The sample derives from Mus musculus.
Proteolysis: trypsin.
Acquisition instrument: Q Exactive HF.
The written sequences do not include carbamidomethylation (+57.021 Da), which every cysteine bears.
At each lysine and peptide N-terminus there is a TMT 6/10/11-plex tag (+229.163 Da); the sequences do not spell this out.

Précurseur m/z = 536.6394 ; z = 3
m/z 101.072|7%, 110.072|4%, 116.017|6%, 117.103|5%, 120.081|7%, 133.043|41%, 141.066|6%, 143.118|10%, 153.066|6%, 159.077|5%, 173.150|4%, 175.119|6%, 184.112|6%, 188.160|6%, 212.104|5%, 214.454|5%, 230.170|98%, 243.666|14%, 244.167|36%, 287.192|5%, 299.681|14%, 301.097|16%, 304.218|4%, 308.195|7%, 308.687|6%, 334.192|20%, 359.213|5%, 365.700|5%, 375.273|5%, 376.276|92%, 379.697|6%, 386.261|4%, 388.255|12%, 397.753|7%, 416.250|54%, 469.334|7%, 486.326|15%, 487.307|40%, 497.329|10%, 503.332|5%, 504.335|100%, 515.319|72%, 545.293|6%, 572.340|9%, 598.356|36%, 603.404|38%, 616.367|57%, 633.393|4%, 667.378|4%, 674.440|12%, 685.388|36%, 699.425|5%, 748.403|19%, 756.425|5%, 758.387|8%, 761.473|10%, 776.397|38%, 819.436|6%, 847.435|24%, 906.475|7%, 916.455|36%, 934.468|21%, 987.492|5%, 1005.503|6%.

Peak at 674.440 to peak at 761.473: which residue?
Gap 87.033: serine (S), residue mass 87.032.

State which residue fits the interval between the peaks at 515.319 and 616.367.
The difference is 101.048, which corresponds to threonine (T), residue mass 101.048.

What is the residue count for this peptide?
The peptide has 10 residues.

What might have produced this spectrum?
WVTCASAVQK 99%

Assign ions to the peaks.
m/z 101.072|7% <imm. Q>, 110.072|4% <n/a>, 116.017|6% <n/a>, 117.103|5% <n/a>, 120.081|7% <n/a>, 133.043|41% <imm. C(cam)>, 141.066|6% <internal-AS-H2O>, 143.118|10% <n/a>, 153.066|6% <n/a>, 159.077|5% <internal-AS>, 173.150|4% <n/a>, 175.119|6% <n/a>, 184.112|6% <n/a>, 188.160|6% <n/a>, 212.104|5% <n/a>, 214.454|5% <n/a>, 230.170|98% <whole tag>, 243.666|14% <n/a>, 244.167|36% <n/a>, 287.192|5% <n/a>, 299.681|14% <n/a>, 301.097|16% <n/a>, 304.218|4% <n/a>, 308.195|7% <n/a>, 308.687|6% <n/a>, 334.192|20% <n/a>, 359.213|5% <n/a>, 365.700|5% <n/a>, 375.273|5% <n/a>, 376.276|92% <y1>, 379.697|6% <n/a>, 386.261|4% <n/a>, 388.255|12% <a1>, 397.753|7% <n/a>, 416.250|54% <b1>, 469.334|7% <n/a>, 486.326|15% <y2-H2O>, 487.307|40% <y2-NH3>, 497.329|10% <n/a>, 503.332|5% <n/a>, 504.335|100% <y2>, 515.319|72% <b2>, 545.293|6% <n/a>, 572.340|9% <n/a>, 598.356|36% <b3-H2O>, 603.404|38% <y3>, 616.367|57% <b3>, 633.393|4% <n/a>, 667.378|4% <n/a>, 674.440|12% <y4>, 685.388|36% <n/a>, 699.425|5% <n/a>, 748.403|19% <a4>, 756.425|5% <n/a>, 758.387|8% <b4-H2O>, 761.473|10% <y5>, 776.397|38% <b4>, 819.436|6% <a5>, 847.435|24% <b5>, 906.475|7% <a6>, 916.455|36% <b6-H2O>, 934.468|21% <b6>, 987.492|5% <b7-H2O>, 1005.503|6% <b7>.

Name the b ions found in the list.
b1, b2, b3, b4, b5, b6 and b7.

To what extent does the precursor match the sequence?
Taking 536.6375 as the calculated m/z, the error equals +3.5 ppm.

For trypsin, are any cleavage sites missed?
No missed sites.

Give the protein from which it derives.
Titin (Ttn, A2ASS6), residues 21912 to 21921.